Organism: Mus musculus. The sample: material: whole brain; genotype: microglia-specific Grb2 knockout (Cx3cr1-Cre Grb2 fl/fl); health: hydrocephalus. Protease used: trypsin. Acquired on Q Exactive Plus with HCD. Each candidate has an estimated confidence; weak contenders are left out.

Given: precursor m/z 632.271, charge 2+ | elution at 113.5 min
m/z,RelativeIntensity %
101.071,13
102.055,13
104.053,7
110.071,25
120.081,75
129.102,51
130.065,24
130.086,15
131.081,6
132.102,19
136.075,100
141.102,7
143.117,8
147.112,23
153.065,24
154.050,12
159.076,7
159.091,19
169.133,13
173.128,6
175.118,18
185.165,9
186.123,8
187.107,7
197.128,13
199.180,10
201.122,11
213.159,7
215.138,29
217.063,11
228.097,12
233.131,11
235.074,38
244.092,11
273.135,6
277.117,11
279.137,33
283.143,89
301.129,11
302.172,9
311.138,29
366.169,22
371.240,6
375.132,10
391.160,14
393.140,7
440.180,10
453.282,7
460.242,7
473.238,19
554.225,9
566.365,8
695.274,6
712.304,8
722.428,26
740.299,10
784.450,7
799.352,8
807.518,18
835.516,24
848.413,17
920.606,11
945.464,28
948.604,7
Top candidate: YFENWSASM[Oxidation]I [99%]
PTMs: oxidation on M9; Chemical formula: C58H78N12O18S; Theoretical neutral mass: 1262.5278 Da; Backbone bonds with an ion: 7 of 9; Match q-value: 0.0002; Precursor neutral mass: 1262.527 Da
Interpreted peaks: 102.06 imm(E), 104.05 imm(M), 120.08 imm(F), 132.10 y1, 136.08 imm(Y), 159.09 imm(W), 215.14 y2-CH4SO, 279.14 y2, 283.14 a2, 302.17 y3-CH4SO, 311.14 b2, 366.17 y3, 391.16 FEN internal, 393.14 SASM[Oxidation] internal, 440.18 b3, 460.24 y5-CH4SO, 554.23 b4, 712.30 a5, 740.30 b5